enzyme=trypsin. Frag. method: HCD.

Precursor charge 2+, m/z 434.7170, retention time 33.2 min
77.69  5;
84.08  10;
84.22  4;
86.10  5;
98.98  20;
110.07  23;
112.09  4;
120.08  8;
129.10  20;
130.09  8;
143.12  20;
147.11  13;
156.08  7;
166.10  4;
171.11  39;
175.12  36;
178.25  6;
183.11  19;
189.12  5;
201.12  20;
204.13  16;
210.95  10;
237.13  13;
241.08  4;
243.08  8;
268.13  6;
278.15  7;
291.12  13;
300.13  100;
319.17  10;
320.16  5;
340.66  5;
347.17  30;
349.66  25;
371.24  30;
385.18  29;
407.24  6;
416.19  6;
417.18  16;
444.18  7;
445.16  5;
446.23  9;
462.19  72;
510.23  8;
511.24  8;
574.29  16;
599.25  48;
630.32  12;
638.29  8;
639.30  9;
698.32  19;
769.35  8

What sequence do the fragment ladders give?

From precursor m/z 434.7170 and charge 2+, the neutral mass comes to 867.419 Da.

y ions, from the C-terminus, starting at water plus a proton (19.018):
y1 175.12: +156.10 = R
y3 347.17: +172.05 = a gap, perhaps D + G
y4 462.19: +115.02 = a gap consistent with D
y5 599.25: +137.06 = H
y6 698.32: +99.07 = V
y7 769.35: +71.03 = A
The last y ion falls 99.08 short of MH+, which corresponds to V

Reading the b ions from the N-terminus, with a proton (1.007) as the start:
b2 171.11: +170.10 = a gap, perhaps A + V, or G + L/I
b4 407.24: +236.13 = a gap, perhaps H + V

From these steps alone: VAVH[gap 115.02][gap 172.05]R.

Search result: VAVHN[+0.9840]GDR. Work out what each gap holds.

- N[+0.9840]: calculated 115.027, observed 115.02
- GD: calculated 172.048, observed 172.05
Calculated mass 867.420 Da; observed 867.419 Da.

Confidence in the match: confident
What each peak is:
ion	m/z
Imm-H	110.07
Imm-R-NH3	112.09
a2	143.12
b2	171.11
y1	175.12
internal VH	237.13
y5-H2O^2	291.12
y5^2	300.13
y6-H2O^2	340.66
y3	347.17
y6^2	349.66
y7^2	385.18
b4	407.24
y4-H2O	444.18
y4-NH3	445.16
y4	462.19
y5	599.25
y6	698.32
y7	769.35